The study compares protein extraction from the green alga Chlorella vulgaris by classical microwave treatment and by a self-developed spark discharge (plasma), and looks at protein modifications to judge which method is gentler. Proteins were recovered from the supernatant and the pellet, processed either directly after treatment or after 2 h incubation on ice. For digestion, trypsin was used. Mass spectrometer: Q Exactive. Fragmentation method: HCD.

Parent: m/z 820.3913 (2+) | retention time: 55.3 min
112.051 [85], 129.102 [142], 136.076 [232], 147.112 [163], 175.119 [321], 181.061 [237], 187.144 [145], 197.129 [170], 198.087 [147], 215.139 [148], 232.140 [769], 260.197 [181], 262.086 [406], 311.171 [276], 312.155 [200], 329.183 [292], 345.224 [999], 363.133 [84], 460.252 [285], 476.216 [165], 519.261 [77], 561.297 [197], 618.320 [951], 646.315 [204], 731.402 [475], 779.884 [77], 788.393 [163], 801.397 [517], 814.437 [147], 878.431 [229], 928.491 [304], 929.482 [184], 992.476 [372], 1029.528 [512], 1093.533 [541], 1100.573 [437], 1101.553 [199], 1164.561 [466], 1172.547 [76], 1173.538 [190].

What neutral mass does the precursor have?
Subtract 1.00728 from the m/z and multiply the result by 2: 1638.768 Da.

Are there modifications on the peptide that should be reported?
Yes, report oxidation on M4 and oxidation on M8.

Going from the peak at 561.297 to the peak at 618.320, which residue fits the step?
Observed 57.023, residue mass 57.021, matched to glycine (G).

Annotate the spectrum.
y1 175.119
y2 232.140
y3 345.224
y4 460.252
y5 561.297
y6 618.320
y7 731.402
y8 878.431
y9 992.476
y10 1093.533
y11 1164.561
b2 215.139
b3 329.183
b4 476.216
y8-CH4SO 814.437
y10-CH4SO 1029.528
y11-CH4SO 1100.573
b2-H2O 197.129
b3-H2O 311.171
b3-NH3 312.155
a2 187.144
precursor-CH4SO(2+) 788.393
internal-NM(ox) 262.086
internal-TNM(ox) 363.133

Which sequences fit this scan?
1. LTNM(ox)ATNM(ox)LGTDIGR (firm)

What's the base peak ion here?
The peak at m/z 345.224 is the ion y3, which here means the last 3 residues (IGR), charge 1+.

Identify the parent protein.
Uncharacterized protein (D9Q98_001740, A0A9D4TWB2), residues 139 to 153.

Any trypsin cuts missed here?
Count: 0.

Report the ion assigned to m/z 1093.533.
That peak, m/z 1093.533, is y10: the last 10 residues (TNMLGTDIGR), charge 1+.